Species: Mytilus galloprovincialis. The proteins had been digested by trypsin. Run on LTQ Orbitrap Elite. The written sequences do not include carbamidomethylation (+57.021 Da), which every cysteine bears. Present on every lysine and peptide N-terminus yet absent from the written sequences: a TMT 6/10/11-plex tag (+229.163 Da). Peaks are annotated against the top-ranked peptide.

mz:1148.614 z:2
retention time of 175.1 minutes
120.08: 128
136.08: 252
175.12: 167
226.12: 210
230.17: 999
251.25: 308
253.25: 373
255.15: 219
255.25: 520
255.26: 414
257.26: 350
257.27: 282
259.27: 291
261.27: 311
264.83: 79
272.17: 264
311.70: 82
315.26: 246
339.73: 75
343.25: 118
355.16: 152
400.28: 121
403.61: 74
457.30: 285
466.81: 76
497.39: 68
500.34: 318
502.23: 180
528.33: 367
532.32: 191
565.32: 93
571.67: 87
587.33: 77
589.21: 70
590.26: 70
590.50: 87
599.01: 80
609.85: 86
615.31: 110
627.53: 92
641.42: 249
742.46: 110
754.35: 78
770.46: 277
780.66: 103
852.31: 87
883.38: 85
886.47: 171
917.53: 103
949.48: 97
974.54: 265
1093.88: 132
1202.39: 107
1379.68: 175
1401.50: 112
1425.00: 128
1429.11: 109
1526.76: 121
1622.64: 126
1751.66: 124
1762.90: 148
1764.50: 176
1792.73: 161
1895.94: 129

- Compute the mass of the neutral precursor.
  2295.213 Da, from (m/z − 1.00728) × 2.

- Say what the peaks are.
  [(230.17, "whole tag"), (528.33, "b4"), (500.34, "a4"), (457.30, "b3"), (770.46, "b6"), (974.54, "b8"), (272.17, "y2"), (136.08, "Imm-Y"), (641.42, "b5"), (315.26, "a1"), (255.15, "y2-NH3"), (532.32, "y4"), (502.23, "int. PQEF"), (1379.68, "y12"), (886.47, "y7"), (175.12, "y1"), (355.16, "int. PQE"), (120.08, "Imm-F"), (400.28, "b2"), (1526.76, "y13"), (343.25, "b1"), (615.31, "int. PQEFI"), (742.46, "a6"), (917.53, "b7")]

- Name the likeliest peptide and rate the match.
  LGGALEFGYVSSPQEFIPR (high)

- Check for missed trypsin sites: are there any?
  None.